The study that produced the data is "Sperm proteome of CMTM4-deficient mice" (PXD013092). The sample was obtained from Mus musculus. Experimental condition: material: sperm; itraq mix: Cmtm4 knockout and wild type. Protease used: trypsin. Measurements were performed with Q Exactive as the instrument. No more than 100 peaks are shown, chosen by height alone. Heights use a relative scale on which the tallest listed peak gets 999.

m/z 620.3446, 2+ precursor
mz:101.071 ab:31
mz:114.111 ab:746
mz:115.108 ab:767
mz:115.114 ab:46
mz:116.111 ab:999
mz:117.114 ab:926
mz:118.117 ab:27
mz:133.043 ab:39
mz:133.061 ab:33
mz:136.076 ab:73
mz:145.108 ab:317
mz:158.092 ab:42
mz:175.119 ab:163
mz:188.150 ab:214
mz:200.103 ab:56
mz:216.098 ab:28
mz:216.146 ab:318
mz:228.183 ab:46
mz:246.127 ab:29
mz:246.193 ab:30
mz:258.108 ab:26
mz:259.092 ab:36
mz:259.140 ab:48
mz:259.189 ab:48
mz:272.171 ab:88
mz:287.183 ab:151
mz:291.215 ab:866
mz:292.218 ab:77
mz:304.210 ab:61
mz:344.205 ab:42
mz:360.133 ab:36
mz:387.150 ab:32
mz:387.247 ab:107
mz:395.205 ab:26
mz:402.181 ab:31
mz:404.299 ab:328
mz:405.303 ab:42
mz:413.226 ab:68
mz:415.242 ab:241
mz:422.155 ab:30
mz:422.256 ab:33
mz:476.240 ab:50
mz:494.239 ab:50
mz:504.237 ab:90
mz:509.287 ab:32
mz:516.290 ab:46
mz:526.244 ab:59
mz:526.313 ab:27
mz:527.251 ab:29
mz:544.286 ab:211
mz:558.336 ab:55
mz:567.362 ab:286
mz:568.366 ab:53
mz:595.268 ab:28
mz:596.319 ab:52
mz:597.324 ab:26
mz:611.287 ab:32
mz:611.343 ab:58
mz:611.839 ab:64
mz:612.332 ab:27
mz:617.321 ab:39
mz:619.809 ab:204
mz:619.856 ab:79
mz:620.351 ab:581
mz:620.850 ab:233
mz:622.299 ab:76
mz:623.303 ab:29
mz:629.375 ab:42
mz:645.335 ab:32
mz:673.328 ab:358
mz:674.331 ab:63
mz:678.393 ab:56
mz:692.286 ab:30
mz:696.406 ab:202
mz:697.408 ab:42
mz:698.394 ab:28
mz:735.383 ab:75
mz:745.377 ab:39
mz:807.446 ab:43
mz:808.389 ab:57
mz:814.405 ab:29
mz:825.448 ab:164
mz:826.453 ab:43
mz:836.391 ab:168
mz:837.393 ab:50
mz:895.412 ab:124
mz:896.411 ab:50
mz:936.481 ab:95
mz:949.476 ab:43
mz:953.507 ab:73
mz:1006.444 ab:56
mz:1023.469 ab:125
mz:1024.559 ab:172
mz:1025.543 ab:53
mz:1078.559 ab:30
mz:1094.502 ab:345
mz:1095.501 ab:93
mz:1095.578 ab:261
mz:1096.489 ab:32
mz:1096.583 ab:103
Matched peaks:
101.071 immonium Q
114.111 reporter
115.108 reporter
115.114 reporter
116.111 reporter
117.114 reporter
118.117 reporter 13C
136.076 immonium Y
145.108 intact tag
188.150 a1
200.103 int. AQ
216.146 b1
258.108 int. QE
259.092 int. EE
259.189 a2
287.183 b2
291.215 y1
292.218 y1 13C
387.150 int. QEE
387.247 a3
404.299 y2
405.303 y2 13C
413.226 y5²⁺
415.242 b3
422.155 int. EEY
516.290 a4
544.286 b4
567.362 y3
568.366 y3 13C
611.343 precursor-H2O²⁺
611.839 precursor-H2O²⁺ 13C
645.335 a5
673.328 b5
674.331 b5 13C
678.393 y4-H2O
696.406 y4
697.408 y4 13C
825.448 y5
826.453 y5 13C
836.391 b6
837.393 b6 13C
936.481 y6-NH3
949.476 b7
953.507 y6
Rank 1: [iTRAQ4plex]-AAQEEYIK[iTRAQ4plex]
Certainty: 0.99
Cleavages seen: 7 of 7 | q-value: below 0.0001 | Precursor neutral mass: 1238.675 Da